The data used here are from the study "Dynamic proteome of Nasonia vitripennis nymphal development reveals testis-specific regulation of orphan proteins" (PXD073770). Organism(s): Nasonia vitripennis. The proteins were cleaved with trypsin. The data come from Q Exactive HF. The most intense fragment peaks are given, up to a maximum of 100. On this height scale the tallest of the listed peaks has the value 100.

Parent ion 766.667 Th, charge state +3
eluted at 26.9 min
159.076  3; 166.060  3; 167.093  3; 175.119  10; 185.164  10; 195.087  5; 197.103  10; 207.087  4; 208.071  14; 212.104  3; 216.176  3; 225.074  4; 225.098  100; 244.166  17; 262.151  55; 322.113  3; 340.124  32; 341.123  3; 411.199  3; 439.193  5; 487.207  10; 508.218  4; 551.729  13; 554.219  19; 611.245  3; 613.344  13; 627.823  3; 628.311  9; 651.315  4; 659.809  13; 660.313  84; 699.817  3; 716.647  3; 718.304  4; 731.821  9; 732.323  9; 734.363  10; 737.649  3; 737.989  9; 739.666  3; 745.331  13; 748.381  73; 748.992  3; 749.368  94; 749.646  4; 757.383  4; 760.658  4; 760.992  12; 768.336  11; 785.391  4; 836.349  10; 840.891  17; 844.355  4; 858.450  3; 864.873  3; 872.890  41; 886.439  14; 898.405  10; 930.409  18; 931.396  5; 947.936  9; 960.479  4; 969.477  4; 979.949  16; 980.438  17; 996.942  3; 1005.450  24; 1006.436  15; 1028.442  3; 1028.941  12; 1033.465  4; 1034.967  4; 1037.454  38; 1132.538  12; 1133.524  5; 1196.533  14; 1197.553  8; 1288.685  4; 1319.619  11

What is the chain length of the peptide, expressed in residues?
Residues: 19.

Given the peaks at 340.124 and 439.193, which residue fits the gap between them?
The interval measures 99.069 and matches valine (V), residue mass 99.068.

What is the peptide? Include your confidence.
SHDVDGPQHEYM[+15.9949]TGDRFYK (0.99)

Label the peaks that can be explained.
197.103: a2; 207.087: b2-H2O; 225.098: b2; 322.113: b3-H2O; 340.124: b3; 411.199: a4; 439.193: b4; 487.207: b9 2+; 551.729: b10 2+; 554.219: b5; 611.245: b6; 613.344: y4; 731.821: y11 2+; 732.323: y11 2+ iso1; 737.649: y18 3+; 745.331: precursor-CH4SO 3+; 760.658: precursor-H2O 3+; 760.992: precursor-NH3 3+; 785.391: y6; 836.349: b8; 840.891: y14-CH4SO 2+; 872.890: y14 2+; 886.439: y7; 898.405: y15-CH4SO 2+; 930.409: y15 2+; 947.936: y16-CH4SO 2+; 969.477: y8-CH4SO; 979.949: y16 2+; 1005.450: y17-CH4SO 2+; 1028.442: y17-H2O 2+; 1028.941: y17-NH3 2+; 1033.465: y8; 1037.454: y17 2+; 1132.538: y9-CH4SO; 1196.533: y9